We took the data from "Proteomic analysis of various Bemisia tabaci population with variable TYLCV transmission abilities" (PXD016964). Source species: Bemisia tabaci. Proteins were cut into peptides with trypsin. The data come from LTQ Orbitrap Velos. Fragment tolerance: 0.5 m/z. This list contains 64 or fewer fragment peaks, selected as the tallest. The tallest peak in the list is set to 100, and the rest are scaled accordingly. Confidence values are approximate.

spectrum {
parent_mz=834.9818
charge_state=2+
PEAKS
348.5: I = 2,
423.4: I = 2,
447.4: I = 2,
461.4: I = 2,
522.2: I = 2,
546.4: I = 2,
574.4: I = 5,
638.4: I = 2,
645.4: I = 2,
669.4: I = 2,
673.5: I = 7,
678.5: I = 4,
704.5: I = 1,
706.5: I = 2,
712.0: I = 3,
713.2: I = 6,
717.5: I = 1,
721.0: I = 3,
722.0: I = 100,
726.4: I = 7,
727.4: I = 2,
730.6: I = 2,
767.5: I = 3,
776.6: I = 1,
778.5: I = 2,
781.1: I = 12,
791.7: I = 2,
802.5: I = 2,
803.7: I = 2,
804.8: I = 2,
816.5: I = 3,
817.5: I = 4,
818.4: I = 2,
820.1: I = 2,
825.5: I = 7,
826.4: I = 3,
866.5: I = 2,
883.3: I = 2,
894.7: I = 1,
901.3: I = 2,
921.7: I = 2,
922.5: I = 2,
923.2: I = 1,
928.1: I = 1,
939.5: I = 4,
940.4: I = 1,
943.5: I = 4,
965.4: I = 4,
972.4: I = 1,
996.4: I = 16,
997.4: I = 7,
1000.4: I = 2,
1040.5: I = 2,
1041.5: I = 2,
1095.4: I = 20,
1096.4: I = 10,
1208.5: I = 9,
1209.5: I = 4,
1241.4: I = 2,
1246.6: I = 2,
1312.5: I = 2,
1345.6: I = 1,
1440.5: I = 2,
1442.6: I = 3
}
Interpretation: LLPHIVGNVGFVFTR
Estimated confidence: 0.99
Modifications: none | Monoisotopic mass: 1667.9511 Da | Explained intensity: 64% | Backbone bonds with an ion: 7 of 14 | From protein: 60S acidic ribosomal protein P0 (BEMITA_LOCUS13547, A0A9P0ALH3) | Residues: 78-92 | Species: Bemisia tabaci | Residues whose order the peaks leave open: P3-H4, G10-R15
Matched peaks: 726.4 = y6 | 825.5 = y7 | 939.5 = y8 | 996.4 = y9 | 1095.4 = y10 | 1208.5 = y11 | 1442.6 = y13 | 722.0 = y13 2+ | 574.4 = b5 | 730.6 = b7 | 943.5 = b9 | 922.5 = y8-NH3 | 546.4 = a5 | 727.4 = y6 13C | 940.4 = y8 13C | 997.4 = y9 13C | 1096.4 = y10 13C | 1209.5 = y11 13C